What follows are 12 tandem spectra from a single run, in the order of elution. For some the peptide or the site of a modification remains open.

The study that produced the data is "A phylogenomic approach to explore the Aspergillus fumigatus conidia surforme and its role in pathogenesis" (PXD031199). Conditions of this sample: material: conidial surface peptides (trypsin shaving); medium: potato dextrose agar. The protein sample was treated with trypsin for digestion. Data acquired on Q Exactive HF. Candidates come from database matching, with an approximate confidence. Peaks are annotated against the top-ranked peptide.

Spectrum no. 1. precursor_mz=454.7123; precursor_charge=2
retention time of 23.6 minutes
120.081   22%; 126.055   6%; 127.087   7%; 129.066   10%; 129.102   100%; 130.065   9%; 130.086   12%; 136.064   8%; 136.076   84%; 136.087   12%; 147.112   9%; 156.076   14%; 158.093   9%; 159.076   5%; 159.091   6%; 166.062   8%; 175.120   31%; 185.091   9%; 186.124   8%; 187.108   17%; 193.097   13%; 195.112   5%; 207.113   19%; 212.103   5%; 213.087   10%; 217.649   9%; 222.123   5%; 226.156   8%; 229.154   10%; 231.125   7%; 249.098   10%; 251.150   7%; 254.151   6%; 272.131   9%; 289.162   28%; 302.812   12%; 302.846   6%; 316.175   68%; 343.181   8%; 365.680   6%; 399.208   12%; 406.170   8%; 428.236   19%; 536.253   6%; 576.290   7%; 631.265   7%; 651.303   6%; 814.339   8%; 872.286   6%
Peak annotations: nothing assigned
Potential peptides: no peptide assigned

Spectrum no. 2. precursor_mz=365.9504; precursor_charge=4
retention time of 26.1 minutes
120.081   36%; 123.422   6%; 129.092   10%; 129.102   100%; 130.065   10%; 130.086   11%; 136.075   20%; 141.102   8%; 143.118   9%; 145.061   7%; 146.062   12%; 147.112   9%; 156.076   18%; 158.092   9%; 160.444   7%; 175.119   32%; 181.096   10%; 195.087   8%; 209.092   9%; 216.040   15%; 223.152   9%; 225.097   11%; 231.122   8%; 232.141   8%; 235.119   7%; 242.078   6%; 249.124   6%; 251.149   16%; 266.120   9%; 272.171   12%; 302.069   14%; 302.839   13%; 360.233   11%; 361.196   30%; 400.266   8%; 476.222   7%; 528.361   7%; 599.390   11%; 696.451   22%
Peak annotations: nothing assigned
Potential peptides: unidentified

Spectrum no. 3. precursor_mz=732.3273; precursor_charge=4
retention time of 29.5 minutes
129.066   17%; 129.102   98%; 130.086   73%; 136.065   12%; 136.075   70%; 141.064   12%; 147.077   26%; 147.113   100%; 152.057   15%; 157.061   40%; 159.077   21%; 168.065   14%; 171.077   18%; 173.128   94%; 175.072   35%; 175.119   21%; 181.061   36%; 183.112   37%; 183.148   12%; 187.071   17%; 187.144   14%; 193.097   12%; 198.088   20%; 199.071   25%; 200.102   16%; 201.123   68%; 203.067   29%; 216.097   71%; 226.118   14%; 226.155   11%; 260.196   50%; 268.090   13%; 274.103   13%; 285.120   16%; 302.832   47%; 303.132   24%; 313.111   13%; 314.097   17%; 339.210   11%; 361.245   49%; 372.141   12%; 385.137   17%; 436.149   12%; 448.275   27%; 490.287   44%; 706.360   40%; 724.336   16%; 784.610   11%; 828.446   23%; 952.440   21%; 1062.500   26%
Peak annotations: nothing assigned
Potential peptides: unidentified

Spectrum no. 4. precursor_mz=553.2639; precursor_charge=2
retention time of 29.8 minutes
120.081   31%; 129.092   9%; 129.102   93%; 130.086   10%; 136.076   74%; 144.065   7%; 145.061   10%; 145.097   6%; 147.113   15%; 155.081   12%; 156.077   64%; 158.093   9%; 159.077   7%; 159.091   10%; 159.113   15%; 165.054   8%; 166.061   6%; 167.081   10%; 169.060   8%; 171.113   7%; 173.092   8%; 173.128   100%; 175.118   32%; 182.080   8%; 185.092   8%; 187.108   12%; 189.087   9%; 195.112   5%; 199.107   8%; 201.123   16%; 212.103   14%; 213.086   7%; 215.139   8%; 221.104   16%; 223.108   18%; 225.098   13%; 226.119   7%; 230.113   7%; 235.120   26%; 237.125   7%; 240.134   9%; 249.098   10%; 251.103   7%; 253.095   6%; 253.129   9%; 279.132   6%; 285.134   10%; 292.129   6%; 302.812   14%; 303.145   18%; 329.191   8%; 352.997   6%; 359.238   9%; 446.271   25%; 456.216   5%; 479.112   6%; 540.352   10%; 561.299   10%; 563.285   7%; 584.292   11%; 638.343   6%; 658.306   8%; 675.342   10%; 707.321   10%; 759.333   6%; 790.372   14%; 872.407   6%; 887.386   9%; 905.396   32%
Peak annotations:
ion	m/z
y1-NH3	158.093
a2	173.128
y1	175.118
b2	201.123
y3	359.238
y4	446.271
y5	561.299
y6	675.342
y7	790.372
y8-H2O	887.386
y8	905.396
Potential peptides:
1) SLDDNDSALR (prob. 90%)
Monoisotopic mass: 1104.5047 Da
Bond coverage: 7 of 9

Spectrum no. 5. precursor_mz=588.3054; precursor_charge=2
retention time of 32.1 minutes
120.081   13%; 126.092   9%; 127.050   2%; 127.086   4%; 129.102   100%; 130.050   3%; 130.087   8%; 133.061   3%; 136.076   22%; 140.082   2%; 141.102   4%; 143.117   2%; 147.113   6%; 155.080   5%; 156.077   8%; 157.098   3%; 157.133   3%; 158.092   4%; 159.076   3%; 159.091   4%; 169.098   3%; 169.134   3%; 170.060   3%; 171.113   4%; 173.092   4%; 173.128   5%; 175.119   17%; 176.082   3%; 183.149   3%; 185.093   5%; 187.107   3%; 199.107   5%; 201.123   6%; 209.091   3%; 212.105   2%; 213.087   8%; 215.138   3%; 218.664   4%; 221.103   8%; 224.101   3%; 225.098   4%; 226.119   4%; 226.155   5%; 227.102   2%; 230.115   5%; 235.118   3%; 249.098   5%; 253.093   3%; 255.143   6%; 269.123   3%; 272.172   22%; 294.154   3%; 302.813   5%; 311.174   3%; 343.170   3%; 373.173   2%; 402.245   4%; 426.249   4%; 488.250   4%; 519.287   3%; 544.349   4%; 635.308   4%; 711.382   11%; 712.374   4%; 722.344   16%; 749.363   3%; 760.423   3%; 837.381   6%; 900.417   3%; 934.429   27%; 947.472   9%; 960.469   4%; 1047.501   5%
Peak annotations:
ion	m/z
imm(F)	120.081
y1-NH3	158.092
y1	175.119
y2-NH3	255.143
y2	272.172
y4	488.250
y5	635.308
y6	722.344
y7	837.381
y8	934.429
Potential peptides:
1) LKPDSFSEPR (prob. 85%)
2) KLPDSFSEPR (prob. 10%)
Monoisotopic mass: 1174.5982 Da
Bond coverage: 7 of 9

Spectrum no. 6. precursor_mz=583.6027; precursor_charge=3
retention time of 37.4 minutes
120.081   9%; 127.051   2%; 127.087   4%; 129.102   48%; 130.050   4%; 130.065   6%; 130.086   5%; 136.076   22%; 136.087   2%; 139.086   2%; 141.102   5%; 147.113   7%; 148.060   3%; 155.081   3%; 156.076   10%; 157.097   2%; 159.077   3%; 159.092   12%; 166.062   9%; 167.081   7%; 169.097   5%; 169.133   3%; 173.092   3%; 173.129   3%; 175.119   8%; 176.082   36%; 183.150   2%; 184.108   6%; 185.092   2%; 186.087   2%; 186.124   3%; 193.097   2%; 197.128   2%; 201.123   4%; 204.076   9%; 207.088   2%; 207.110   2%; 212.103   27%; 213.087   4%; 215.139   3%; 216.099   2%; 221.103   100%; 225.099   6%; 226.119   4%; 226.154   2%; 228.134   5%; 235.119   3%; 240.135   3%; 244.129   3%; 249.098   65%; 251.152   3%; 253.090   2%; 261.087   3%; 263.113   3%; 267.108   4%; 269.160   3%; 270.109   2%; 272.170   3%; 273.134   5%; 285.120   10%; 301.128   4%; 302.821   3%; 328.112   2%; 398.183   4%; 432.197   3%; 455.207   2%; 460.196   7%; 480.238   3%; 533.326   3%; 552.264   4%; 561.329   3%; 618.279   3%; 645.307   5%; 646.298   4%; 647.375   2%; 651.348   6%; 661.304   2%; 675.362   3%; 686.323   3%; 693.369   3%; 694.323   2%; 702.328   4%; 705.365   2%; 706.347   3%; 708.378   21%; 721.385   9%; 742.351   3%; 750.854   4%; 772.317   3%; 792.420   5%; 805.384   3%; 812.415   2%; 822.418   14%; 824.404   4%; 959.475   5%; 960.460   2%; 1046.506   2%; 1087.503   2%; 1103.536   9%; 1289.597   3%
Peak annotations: nothing assigned
Potential peptides: unidentified

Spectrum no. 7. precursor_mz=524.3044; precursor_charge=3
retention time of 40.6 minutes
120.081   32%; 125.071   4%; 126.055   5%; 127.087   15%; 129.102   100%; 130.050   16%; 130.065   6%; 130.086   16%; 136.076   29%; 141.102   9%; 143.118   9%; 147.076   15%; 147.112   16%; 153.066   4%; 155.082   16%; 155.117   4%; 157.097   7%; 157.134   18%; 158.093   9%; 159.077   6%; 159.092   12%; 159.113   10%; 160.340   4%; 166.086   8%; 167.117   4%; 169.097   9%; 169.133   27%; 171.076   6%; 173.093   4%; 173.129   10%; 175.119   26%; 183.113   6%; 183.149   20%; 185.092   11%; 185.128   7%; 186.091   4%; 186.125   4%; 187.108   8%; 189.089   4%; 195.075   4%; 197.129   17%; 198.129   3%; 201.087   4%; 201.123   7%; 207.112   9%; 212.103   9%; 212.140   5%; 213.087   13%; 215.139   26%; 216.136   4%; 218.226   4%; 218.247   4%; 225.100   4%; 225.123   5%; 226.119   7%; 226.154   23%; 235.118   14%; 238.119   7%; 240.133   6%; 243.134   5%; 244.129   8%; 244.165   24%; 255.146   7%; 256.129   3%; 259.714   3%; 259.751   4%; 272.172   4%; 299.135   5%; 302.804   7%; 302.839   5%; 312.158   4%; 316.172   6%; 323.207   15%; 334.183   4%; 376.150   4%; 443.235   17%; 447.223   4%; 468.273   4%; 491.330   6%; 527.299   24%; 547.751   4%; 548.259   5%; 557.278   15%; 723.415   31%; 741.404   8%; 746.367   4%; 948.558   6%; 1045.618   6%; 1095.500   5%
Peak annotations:
ion	m/z
y1-NH3	158.093
y1	175.119
y4-NH3++	207.112
a2	215.139
b2-H2O	225.123
b2	243.134
y2-NH3	255.146
y2	272.172
b3-H2O	312.158
y5	527.299
y7	723.415
y9	948.558
y10	1045.618
Potential peptides:
1) ELSPVPPKPVPSAPR (prob. 90%)
Monoisotopic mass: 1569.8879 Da
Bond coverage: 7 of 14

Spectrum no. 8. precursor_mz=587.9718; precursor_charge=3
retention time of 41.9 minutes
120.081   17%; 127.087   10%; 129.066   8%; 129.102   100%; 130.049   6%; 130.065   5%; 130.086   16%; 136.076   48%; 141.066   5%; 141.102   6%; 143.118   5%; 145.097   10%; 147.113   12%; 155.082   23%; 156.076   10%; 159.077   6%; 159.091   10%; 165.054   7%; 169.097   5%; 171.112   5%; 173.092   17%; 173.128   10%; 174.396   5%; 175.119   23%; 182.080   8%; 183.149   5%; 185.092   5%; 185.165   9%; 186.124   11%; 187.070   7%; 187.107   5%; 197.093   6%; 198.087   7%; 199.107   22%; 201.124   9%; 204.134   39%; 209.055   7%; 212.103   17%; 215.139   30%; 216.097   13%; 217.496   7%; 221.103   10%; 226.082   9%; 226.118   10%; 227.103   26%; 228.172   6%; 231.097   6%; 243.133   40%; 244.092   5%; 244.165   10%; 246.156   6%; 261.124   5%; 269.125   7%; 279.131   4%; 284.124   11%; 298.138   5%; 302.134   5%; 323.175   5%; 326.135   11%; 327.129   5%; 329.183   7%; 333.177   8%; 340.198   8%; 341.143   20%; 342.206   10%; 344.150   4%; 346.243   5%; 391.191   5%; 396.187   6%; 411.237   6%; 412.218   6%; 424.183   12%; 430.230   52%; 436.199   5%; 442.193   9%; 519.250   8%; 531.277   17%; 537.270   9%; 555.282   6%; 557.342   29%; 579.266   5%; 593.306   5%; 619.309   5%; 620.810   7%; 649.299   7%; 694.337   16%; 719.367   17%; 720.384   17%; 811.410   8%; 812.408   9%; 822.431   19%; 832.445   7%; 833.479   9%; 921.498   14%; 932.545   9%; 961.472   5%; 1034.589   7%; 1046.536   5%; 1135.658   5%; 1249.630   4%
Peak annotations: nothing assigned
Potential peptides: not identified

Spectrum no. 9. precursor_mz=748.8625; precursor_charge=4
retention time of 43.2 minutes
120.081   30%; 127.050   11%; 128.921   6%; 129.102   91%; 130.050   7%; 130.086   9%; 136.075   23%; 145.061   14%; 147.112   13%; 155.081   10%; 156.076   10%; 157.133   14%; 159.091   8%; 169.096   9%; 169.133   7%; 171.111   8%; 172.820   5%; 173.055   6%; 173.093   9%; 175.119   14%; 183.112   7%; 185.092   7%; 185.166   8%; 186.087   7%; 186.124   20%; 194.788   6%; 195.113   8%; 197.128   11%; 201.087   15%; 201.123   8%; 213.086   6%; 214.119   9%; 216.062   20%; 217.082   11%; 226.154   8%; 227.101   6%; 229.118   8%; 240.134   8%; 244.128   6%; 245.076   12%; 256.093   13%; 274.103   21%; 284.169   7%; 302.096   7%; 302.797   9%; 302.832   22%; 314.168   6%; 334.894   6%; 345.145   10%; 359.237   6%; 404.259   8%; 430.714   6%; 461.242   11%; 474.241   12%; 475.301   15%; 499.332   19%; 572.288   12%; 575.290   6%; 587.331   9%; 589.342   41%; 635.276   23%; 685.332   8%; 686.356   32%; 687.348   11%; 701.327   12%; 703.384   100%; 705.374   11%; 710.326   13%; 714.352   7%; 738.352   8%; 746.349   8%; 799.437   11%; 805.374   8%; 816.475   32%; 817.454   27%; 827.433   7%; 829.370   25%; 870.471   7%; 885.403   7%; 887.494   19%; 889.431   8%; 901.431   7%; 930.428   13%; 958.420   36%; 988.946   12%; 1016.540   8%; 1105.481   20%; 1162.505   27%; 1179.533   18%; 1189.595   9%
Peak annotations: nothing assigned
Potential peptides: unidentified

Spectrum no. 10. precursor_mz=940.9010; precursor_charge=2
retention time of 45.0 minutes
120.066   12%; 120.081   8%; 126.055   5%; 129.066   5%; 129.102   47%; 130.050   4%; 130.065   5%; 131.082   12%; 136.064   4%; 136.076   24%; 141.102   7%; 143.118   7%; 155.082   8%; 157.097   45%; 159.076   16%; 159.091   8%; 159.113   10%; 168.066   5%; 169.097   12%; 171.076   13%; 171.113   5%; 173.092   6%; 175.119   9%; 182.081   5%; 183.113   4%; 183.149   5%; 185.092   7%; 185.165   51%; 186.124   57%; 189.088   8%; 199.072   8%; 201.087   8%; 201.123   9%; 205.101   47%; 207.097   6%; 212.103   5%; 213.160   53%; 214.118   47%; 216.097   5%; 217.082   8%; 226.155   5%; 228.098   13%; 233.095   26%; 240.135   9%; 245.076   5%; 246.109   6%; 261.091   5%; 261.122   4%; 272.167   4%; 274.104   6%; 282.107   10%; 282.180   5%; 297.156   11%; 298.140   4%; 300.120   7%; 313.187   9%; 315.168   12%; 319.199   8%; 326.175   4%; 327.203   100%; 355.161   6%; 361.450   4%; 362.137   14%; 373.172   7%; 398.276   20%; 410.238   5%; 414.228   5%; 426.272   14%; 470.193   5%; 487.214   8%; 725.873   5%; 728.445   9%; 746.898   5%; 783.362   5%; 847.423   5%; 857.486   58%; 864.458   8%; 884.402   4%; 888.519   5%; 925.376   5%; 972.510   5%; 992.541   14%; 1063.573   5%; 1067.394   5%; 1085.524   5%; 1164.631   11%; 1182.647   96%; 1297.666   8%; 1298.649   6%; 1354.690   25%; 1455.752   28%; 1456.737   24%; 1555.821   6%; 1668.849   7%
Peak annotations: nothing assigned
Potential peptides: no peptide assigned

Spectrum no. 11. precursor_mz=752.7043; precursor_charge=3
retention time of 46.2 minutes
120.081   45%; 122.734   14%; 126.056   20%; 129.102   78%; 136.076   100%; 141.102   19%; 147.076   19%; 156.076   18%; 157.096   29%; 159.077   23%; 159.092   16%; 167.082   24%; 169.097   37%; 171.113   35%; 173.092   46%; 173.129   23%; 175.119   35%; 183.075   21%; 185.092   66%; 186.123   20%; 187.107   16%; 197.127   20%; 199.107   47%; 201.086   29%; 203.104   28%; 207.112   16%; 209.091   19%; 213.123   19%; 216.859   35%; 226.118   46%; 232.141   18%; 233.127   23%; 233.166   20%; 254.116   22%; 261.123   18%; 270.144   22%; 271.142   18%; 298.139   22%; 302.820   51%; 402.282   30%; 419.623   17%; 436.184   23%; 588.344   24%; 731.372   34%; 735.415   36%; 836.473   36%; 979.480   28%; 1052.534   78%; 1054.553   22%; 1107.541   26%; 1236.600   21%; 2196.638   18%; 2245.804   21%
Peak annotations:
ion	m/z
imm(F)	120.081
a2	173.092
y1	175.119
b2-H2O	183.075
b2	201.086
y3	402.282
y5	588.344
y6	735.415
y7	836.473
y9	1052.534
Potential peptides:
1) EASTTTPSTNTLSETFADKVR (prob. 90%)
Monoisotopic mass: 2255.0917 Da
Bond coverage: 7 of 20

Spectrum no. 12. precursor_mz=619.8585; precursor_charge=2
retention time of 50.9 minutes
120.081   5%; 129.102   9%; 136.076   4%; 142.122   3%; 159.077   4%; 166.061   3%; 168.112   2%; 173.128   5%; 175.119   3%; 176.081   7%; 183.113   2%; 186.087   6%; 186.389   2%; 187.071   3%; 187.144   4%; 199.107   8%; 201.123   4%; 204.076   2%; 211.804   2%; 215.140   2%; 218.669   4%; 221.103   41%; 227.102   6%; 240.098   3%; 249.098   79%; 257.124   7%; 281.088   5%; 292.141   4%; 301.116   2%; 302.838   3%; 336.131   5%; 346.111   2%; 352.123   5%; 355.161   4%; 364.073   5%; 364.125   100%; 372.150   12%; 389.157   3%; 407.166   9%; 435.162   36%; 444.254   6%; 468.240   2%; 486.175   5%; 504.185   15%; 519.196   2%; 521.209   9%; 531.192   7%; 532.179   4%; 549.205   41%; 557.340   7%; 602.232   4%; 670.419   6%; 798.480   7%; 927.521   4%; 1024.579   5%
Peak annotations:
ion	m/z
y1	175.119
b2	199.107
b5	468.240
y5	557.340
y6	670.419
Potential peptides:
1) [+42.0106]-VGPTATLTPLAR (prob. 50%)
2) none of these (prob. 50%)